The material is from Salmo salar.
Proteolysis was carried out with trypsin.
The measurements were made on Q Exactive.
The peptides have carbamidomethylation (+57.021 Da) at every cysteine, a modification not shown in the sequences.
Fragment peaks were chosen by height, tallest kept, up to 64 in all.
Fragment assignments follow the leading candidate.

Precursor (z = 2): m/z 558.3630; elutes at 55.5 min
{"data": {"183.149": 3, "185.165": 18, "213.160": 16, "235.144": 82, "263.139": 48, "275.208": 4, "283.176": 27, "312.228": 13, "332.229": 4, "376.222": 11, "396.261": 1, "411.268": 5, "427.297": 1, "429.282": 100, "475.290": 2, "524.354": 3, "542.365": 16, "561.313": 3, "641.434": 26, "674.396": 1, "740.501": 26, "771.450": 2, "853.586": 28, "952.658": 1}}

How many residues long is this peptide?
The peptide has 10 residues.

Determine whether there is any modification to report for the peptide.
None.

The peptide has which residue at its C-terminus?
The residue is lysine (K).

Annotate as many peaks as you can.
429.282 (y4) | 235.144 (a2) | 263.139 (b2) | 853.586 (y8) | 283.176 (internal-PGK) | 641.434 (y6) | 740.501 (y7) | 185.165 (internal-VI-CO) | 213.160 (internal-VI) | 542.365 (y5) | 312.228 (internal-VIV) | 376.222 (b3) | 411.268 (y4-H2O) | 275.208 (y2) | 332.229 (y3) | 475.290 (b4) | 427.297 (y8 2+) | 396.261 (internal-IPGK) | 952.658 (y9)

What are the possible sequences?
YVIVVIPGKK
Confidence: 0.99

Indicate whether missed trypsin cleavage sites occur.
The chain stayed uncut after K9, which makes 1.

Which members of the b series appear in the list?
b2, b3 and b4.